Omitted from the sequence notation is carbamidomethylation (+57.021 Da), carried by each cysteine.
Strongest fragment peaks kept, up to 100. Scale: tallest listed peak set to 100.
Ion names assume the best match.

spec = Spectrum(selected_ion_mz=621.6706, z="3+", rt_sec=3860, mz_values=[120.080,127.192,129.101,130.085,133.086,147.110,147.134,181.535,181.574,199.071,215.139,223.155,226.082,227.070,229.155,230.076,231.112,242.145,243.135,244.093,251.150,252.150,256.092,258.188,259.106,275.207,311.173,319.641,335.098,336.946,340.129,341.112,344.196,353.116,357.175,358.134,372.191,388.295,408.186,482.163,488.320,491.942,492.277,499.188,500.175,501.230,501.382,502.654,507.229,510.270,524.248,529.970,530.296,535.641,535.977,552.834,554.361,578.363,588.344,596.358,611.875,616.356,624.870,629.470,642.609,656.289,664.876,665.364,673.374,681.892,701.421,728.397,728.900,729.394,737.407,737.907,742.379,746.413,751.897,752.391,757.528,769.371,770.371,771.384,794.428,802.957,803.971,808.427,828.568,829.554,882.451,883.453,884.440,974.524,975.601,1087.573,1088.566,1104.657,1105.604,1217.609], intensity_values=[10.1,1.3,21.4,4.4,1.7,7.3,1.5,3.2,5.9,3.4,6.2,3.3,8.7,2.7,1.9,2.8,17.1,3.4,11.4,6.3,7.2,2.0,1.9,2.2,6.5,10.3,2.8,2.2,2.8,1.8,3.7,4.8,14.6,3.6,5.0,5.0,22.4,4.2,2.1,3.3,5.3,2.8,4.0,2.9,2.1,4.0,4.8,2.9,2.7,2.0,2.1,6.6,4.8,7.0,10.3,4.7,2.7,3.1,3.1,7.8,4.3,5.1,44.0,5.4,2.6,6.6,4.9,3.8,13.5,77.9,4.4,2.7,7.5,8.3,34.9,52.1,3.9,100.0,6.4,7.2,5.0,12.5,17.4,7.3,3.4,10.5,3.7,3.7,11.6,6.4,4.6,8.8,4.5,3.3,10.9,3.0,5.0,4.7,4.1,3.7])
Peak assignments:
y1 147.110
y2 275.207
y3 388.295
y4 501.382
y5 629.470
y6 757.528
y7 828.568
y8++ 488.320
y9 1104.657
y9++ 552.834
y10++ 596.358
y11++ 624.870
y12++ 681.892
y13++ 746.413
y14++ 802.957
y14+++ 535.641
b2 259.106
b3 372.191
b4 501.230
y1-H2O 129.101
y1-NH3 130.085
y11-NH3++ 616.356
y12-NH3++ 673.374
y13-H2O++ 737.407
y13-NH3++ 737.907
y14-NH3++ 794.428
a2 231.112
a3 344.196
int IE-CO 215.139
int EN-H2O 226.082
int IE 243.135
int EN 244.093
int IEN 357.175
imm. F 120.080
y14+++ isotope 535.977
Interpretation: [Gln->pyro-Glu]-QFIENGSEFAQKLLKK (very strong)
PTMs: cyclisation to pyroglutamate on the N-terminus | Elemental formula: C86H135N21O25 | Bonds covered: 14 of 15 | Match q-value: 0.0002 | Protein match: Extracellular glycoprotein lacritin (LACRT, Q9GZZ8) | Position in protein: 115-130 | Taxon: Homo sapiens | Precursor neutral mass: 1861.990 Da | Order not shown by the fragments: Q1-F2

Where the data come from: The sample material stems from Homo sapiens. The peptides were not produced by a protease digestion step. Fragment spectra were generated by HCD and measured on Orbitrap Eclipse.